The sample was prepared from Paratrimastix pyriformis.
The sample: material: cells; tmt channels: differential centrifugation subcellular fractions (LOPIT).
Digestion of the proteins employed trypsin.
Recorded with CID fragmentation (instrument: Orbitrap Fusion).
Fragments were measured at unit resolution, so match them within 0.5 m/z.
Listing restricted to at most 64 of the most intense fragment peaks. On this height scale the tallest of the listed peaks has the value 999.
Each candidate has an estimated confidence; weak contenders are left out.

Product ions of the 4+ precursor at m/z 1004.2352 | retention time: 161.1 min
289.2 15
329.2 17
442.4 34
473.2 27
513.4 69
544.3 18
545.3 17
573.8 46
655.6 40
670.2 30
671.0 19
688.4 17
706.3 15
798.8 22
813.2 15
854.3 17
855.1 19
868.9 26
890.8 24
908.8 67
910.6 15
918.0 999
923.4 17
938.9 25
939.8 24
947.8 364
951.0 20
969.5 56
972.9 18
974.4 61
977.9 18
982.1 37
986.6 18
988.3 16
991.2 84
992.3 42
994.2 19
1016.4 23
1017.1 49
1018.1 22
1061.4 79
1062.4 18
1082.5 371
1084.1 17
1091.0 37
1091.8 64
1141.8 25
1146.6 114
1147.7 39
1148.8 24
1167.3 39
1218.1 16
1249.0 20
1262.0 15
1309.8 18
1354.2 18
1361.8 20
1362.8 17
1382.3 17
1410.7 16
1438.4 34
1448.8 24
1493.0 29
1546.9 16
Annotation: 442.4 -> b2; 473.2 -> y4; 513.4 -> b3; 573.8 -> y10^2; 868.9 -> y15^2; 947.8 -> b14^2; 969.5 -> b7; 991.2 -> b15^2; 1061.4 -> y19^2; 1091.0 -> b17^2; 1146.6 -> y10; 1147.7 -> y10 13C
Likeliest peptide: (tmt)-VIAPMLDSC(cam)FEC(cam)QLSSLPPQTTYPMC(cam)TIASNPR
How sure: secure
Mods: a TMT 6/10/11-plex tag on the N-terminus, carbamidomethylation on C9, carbamidomethylation on C12 and carbamidomethylation on C26
Molecular formula: C170[13C]4H278N43[15N]O54S5
Explained intensity: 27%
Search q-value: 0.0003
Protein match: NEDD8-activating enzyme E1 catalytic subunit (PAPYR_10570, A0ABQ8U9H5)
Species: Paratrimastix pyriformis
Precursor neutral mass: 4012.912 Da
Residues whose order the peaks leave open: V1-I2, P4-D7, S8-L14, S16-L17, P19-Y23, P24-A29, S30-R33